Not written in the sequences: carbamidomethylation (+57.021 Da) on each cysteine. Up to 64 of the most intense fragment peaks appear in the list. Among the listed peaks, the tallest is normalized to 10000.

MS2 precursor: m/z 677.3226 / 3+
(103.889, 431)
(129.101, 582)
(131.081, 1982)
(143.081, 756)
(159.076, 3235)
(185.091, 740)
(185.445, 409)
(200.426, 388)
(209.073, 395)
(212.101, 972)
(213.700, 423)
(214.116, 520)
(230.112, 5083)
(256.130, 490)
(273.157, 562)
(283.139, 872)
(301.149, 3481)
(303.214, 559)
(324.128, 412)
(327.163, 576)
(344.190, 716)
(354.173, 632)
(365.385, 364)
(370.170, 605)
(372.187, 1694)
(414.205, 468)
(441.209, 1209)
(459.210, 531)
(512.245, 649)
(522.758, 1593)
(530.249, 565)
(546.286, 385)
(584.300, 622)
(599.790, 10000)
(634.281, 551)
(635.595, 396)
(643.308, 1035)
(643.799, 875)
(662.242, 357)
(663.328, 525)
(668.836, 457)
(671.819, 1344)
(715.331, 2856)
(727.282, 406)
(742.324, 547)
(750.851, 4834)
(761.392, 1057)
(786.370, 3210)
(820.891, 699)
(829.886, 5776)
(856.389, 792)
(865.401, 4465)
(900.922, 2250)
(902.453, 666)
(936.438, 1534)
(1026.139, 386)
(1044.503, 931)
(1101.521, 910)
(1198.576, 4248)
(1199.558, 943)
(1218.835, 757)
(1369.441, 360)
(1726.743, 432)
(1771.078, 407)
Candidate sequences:
1. SAAAASAASGSPGPGEGSAGGEKR 0.99
PTMs: none
Calculated monoisotopic mass: 2028.9461 Da
Precursor mass error: -0.1 ppm
Bond coverage: 14 of 23
Protein match: Transcription intermediary factor 1-beta (TRIM28, Q13263)
Residues: 9-32
Species: Homo sapiens
Order not fixed by the main ion series: S1-A2, P14-E16, G17-E22, K23-R24
Peak labels:
131.081  a2
143.081  int(AA)
159.076  b2
185.091  int(SP)
212.101  b3-18
214.116  int(AAA)
230.112  b3
283.139  b4-18
301.149  b4
303.214  y2
344.190  a5
354.173  b5-18
372.187  b5
441.209  b6-18
512.245  b7-18
522.758  y11^2
530.249  b7
599.790  y13^2
643.308  y14^2
671.819  y15^2
715.331  y16^2
750.851  y17^2
761.392  y8
786.370  y18^2
820.891  y19-18^2
829.886  y19^2
856.389  y20-18^2
865.401  y20^2
900.922  y21^2
936.438  y22^2
1044.503  y11
1101.521  y12
1198.576  y13

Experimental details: Sample origin: Homo sapiens. The experiment used HCD for fragmentation.